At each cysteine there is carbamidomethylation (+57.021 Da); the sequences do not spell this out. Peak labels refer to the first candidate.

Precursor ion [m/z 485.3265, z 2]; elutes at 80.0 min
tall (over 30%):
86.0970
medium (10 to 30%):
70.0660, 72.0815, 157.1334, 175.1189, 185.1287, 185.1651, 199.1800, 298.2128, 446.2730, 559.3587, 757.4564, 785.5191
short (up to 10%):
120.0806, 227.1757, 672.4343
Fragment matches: 86.10 -> Imm-L/I, 559.36 -> y5, 185.13 -> b2, 157.13 -> a2, 199.18 -> internal-LL-CO, 175.12 -> y1, 298.21 -> b3, 446.27 -> y4, 785.52 -> y7, 672.43 -> y6, 227.18 -> internal-LL
Proposed peptide: LALLIGTLR - very strong
Calculated mass: 968.6383 Da
Mass error: +0.2 ppm
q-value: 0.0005
Measured neutral mass: 968.638 Da
Order not fixed by the main ion series: L1-A2, G6-L8

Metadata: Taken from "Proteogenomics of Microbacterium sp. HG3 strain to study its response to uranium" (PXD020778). In terms of species, the sample is from Microbacterium sp. Recorded for this sample: strain: HG3. The proteins were cleaved with trypsin. Instrument used: Q Exactive HF.